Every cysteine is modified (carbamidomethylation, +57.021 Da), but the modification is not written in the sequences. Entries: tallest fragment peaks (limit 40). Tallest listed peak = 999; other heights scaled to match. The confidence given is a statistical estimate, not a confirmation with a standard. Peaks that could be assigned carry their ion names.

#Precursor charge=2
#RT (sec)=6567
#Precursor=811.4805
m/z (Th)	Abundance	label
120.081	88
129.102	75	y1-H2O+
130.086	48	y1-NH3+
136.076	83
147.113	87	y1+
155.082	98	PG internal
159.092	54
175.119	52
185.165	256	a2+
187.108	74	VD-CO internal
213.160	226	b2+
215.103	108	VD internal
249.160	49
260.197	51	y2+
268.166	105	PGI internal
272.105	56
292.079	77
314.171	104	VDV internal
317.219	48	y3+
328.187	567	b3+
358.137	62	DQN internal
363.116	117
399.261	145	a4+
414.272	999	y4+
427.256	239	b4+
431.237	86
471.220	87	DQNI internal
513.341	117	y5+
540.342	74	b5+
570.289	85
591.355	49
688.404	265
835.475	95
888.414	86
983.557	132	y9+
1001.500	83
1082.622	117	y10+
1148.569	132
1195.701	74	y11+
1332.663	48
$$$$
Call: IVDVLVDQNIVPGIK
Conf.: 0.99
Alternative assignments: none found
Modified residues: none; Chemical formula: C74H128N18O22; Precursor mass error: +0.9 ppm; Explained intensity: 72%; Bonds covered: 10 of 14; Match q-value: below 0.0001; From protein: Fructose-bisphosphate aldolase (LOC100798677, I1JSJ3); Protein's organism: Glycine max
Probably co-isolated: MCALFINDLDAGAGR, charge 2, m/z 812.38; its peaks: y1+ 175.119, b2+ 292.079, b3+ 363.116, y5+ 431.237, y9+ 888.414, y10+ 1001.500, y11+ 1148.569

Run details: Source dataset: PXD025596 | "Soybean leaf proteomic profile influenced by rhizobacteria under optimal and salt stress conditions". Sampled organism(s): Glycine max. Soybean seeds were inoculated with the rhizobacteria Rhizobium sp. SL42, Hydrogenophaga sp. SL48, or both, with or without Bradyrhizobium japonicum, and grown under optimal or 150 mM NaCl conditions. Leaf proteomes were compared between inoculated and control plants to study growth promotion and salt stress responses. Conditions of this sample: material: leaf; setting: growth chamber, vermiculite; time: 28 days after planting. The digestion used trypsin. Spectra were acquired on Q Exactive HF.